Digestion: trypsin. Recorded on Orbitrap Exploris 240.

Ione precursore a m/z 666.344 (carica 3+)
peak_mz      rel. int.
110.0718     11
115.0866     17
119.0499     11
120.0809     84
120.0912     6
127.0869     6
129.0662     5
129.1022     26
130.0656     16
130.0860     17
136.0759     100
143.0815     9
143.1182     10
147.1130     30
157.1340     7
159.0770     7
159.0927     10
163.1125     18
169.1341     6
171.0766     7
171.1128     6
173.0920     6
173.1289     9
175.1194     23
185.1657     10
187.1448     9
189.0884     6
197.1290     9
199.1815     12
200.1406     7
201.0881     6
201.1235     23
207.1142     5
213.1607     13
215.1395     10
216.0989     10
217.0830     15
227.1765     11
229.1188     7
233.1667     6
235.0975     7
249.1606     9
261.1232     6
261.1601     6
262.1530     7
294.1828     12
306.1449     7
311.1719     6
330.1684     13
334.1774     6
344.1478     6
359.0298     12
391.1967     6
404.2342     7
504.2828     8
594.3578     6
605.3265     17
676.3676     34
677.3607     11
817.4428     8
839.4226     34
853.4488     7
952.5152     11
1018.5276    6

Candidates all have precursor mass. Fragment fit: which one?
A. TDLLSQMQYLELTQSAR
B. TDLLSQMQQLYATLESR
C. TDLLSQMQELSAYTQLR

Option B. Ion matches (b and y): 3 for A, 10 for B and 3 for C.

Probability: 90%
Annotated peaks:
136.0759: imm Y
175.1194: y1
189.0884: a2
217.0830: b2
262.1530: y2
330.1684: b3
391.1967: y3
504.2828: y4
605.3265: y5
676.3676: y6
839.4226: y7
952.5152: y8